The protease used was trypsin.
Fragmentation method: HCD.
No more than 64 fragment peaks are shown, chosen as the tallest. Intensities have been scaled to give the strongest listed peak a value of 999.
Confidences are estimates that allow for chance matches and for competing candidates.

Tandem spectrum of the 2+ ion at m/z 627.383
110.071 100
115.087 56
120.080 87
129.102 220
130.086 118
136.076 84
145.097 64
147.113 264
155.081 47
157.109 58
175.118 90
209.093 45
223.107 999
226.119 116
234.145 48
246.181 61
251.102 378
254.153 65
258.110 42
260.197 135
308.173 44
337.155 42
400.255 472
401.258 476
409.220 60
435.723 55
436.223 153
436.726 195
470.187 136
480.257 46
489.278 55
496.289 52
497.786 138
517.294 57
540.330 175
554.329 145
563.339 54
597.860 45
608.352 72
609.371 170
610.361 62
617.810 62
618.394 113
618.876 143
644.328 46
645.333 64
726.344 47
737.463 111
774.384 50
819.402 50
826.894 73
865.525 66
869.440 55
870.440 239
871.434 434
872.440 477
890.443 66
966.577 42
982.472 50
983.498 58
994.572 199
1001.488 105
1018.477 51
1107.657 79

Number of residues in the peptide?
10 amino acid residues.

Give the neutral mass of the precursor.
Neutral mass: 1252.751 Da; formula: (m/z − 1.00728) × 2.

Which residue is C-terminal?
K, that is, lysine.

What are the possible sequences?
RPEILKQEIK (99%)

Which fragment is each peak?
  147.11 y1
  129.10 y1-H2O
  994.57 b8
  540.33 y9-H2O²⁺
  609.37 b5
  554.33 b9²⁺
  618.88 p-NH3²⁺
  497.79 b8²⁺
  260.20 y2
  130.09 y1-NH3
  737.46 b6
  1107.66 b9
  865.53 b7
  517.29 y4
  489.28 b8-NH3²⁺
  496.29 b4
  966.58 a8

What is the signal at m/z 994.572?
The ion observed at m/z 994.572 is b8. It represents the first 8 residues (RPEILKQE), charge 1+.